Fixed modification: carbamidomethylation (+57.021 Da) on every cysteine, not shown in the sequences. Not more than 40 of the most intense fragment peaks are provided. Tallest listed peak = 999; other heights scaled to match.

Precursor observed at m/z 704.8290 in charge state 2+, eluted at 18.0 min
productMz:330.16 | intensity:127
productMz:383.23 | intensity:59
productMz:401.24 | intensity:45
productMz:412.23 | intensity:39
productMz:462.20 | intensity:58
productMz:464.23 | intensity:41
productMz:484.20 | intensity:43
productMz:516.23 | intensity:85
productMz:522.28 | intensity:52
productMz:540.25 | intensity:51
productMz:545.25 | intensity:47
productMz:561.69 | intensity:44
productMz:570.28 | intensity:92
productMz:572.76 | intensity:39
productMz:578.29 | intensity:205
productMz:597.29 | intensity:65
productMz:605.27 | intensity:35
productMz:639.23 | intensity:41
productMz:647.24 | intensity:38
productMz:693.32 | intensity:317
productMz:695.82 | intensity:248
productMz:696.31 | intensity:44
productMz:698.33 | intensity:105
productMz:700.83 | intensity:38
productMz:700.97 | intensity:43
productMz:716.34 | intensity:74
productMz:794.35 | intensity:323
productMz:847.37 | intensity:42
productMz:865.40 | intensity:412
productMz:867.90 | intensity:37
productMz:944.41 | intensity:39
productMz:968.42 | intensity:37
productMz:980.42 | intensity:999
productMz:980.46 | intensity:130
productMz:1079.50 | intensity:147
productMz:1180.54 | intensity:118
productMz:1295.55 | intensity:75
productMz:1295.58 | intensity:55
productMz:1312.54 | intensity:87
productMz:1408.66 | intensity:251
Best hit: LDTVDATDGGTTSR, near certain, 99%
Modified residues: none
Formula: C55H93N17O26
Precursor error: -3.1 ppm
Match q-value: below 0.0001
Taxon: Caulobacter vibrioides
Residues the ladder does not order: G9-R14
Matched peaks: b3 330.16; y11^2+ 540.25; y6 578.29; b6-H2O 597.29; y7 693.32; parent-H2O^2+ 695.82; parent-NH3^2+ 696.31; b7-H2O 698.33; b7 716.34; y8 794.35; y9-H2O 847.37; y9 865.40; y10 980.42; y11 1079.50; y12 1180.54; y13 1295.58; parent 1408.66

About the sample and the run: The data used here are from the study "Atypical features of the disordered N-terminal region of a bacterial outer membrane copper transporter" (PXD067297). Organism: Caulobacter vibrioides NA1000. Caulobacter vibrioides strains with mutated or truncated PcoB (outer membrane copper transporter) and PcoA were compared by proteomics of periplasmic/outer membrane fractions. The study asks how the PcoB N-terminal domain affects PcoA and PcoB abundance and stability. Conditions of this sample: strain: NA1000; medium: PYE. The digesting enzyme was trypsin. Source instrument: timsTOF Pro.